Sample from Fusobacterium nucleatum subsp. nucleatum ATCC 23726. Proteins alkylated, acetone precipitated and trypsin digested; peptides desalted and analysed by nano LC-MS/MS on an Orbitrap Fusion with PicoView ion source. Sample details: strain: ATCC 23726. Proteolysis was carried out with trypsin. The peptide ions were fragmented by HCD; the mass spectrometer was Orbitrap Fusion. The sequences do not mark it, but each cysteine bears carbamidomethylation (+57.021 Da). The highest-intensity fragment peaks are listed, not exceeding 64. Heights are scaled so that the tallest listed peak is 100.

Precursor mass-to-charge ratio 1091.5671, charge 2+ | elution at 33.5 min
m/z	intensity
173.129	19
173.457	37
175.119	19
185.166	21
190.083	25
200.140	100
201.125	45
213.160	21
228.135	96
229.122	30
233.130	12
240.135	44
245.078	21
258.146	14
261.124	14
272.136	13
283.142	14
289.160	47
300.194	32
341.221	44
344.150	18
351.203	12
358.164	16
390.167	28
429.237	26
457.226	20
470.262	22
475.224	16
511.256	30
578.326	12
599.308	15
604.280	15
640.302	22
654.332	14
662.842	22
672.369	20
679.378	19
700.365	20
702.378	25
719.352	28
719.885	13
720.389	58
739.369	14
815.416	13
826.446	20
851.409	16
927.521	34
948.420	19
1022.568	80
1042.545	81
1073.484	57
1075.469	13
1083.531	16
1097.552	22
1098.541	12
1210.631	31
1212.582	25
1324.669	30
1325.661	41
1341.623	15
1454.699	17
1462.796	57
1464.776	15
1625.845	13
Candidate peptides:
  NILEETKVDPANIDEVIVGN, almost certain
Elemental formula: C94H156N24O35
Mass error: +1.4 ppm
Protein match: Acetyl-CoA C-acetyltransferase (atoB, D5RE94)
Position in protein: 36-55
Taxon: Fusobacterium nucleatum
Termini: one end was not made by the enzyme
Order not shown by the fragments: N1-I2, K7-V8, P10-A11, I13-V18, G19-N20
Ions assigned: [(190.083, "y2"), (200.140, "a2"), (228.135, "b2"), (283.142, "PAN internal"), (341.221, "b3"), (358.164, "IDE internal"), (470.262, "b4"), (511.256, "PANID internal"), (599.308, "b5"), (654.332, "b12-NH3^2+"), (662.842, "b12^2+"), (700.365, "b6"), (927.521, "b8"), (1042.545, "b9"), (1210.631, "b11"), (1324.669, "b12"), (1325.661, "b12 isotope"), (1464.776, "y14-H2O")]